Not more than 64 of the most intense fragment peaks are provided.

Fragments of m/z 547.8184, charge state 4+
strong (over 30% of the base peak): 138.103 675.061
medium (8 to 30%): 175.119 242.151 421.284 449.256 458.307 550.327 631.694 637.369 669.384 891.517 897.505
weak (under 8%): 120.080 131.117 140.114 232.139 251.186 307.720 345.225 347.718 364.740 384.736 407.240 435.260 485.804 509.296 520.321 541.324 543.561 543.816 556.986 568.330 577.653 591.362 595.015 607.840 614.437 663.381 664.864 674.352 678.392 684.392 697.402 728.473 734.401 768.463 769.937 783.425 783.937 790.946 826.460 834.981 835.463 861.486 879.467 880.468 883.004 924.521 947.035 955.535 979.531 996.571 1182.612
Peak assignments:
175.12 y1
232.14 y2
345.23 y3
458.31 y4
614.44 y5
307.72 y5²⁺
728.47 y6
364.74 y6²⁺
421.28 y7²⁺
485.80 y8²⁺
550.33 y9²⁺
607.84 y10²⁺
664.86 y11²⁺
834.98 y14²⁺
556.99 y14³⁺
891.52 y15²⁺
955.54 y16²⁺
637.37 y16³⁺
675.06 y17³⁺
407.24 b3
520.32 b4
591.36 b5
674.35 b11²⁺
577.65 b14³⁺
541.32 y9-H2O²⁺
734.40 y12-NH3²⁺
790.95 y13-NH3²⁺
826.46 y14-NH3²⁺
883.00 y15-NH3²⁺
947.04 y16-NH3²⁺
138.10 a1
251.19 a2
543.56 parent-NH3⁴⁺
242.15 internal LQ
543.82 parent-NH3⁴⁺ isotope
Candidate peptides:
1. [Dimethyl]-HLQLAIRNDEELNK[Dimethyl]LLGR, probable
Molecular formula: C96H166N30O28 | Theoretical neutral mass: 2187.2488 Da | Mass error: -2.0 ppm | Share of listed intensity explained: 71% | Cleavages seen: 16 of 17 | Measured neutral mass: 2187.244 Da | Stretches of unproven order: I6-R7

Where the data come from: The sample was obtained from Mus musculus. Protein digestion was performed with trypsin. Precursors were fragmented using HCD; instrument: LTQ Orbitrap.